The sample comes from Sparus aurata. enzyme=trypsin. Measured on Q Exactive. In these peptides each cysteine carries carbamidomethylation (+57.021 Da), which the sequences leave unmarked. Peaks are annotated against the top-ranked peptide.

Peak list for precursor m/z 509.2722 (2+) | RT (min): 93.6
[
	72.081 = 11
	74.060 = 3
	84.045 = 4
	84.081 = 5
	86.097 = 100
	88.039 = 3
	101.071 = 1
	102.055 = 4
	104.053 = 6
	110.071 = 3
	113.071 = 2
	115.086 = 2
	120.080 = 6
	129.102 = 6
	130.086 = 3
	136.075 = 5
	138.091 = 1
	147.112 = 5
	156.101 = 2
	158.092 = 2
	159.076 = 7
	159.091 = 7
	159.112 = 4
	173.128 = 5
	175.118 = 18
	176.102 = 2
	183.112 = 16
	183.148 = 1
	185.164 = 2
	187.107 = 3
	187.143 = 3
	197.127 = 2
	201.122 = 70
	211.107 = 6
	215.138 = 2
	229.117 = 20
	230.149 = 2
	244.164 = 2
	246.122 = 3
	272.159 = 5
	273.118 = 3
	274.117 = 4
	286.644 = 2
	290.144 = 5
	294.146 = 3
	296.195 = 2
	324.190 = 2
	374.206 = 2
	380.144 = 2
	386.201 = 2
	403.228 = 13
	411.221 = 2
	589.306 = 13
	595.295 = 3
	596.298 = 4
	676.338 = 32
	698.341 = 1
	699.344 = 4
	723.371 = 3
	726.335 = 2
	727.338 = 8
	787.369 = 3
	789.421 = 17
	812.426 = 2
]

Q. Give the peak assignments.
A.
  175.118 y1
  290.144 y2
  403.228 y3
  589.306 y4
  676.338 y5
  789.421 y6
  229.117 b2
  158.092 y1-NH3
  273.118 y2-NH3
  386.201 y3-NH3
  286.644 y4-NH3^2
  211.107 b2-H2O
  324.190 b3-H2O
  411.221 b4-H2O
  102.055 a1
  201.122 a2
  246.122 int(SW-CO)
  274.117 int(SW)
  72.081 imm V
  84.045 imm E-H2O
  86.097 imm L/I
  88.039 imm D
  159.091 imm W

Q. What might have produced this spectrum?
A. EVISWLDR, confident, 99%

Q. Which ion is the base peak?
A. m/z 86.097 represents imm L/I, namely the immonium ion of leucine or isoleucine.